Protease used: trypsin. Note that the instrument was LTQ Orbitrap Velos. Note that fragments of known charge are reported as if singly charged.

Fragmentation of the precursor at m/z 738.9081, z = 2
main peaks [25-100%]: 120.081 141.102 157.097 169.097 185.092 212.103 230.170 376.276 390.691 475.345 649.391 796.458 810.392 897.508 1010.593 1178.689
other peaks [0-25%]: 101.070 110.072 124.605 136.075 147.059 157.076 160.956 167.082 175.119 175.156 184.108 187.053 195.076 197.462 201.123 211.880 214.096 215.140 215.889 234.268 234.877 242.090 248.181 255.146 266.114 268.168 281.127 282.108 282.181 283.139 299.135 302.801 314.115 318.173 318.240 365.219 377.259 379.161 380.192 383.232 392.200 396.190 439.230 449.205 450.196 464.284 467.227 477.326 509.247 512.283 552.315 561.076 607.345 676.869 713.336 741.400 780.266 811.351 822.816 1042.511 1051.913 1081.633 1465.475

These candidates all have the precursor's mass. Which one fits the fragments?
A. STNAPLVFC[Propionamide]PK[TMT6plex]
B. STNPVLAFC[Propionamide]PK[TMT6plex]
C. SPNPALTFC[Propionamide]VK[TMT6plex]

C

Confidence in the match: almost certain, 99%
Fragment ions: y1 at 376.276, y2 at 475.345, y3 at 649.391, y4 at 796.458, y5 at 897.508, y6 at 1010.593, y7 at 1081.633, y8 at 1178.689, b2 at 185.092, b3 at 299.135, b4 at 396.190, b5 at 467.227, b2-H2O at 167.082, b3-H2O at 281.127, b3-NH3 at 282.108, b4-NH3 at 379.161, b5-NH3 at 450.196, a2 at 157.097, a5 at 439.230, internal PA-CO at 141.102, internal PA at 169.097, internal PN-CO at 184.108, internal PN at 212.103, internal LT at 215.140, internal PAL at 282.181, internal NPA at 283.139, internal PNPA at 380.192, internal PALT at 383.232, F immonium at 120.081, cleaved tag at 230.170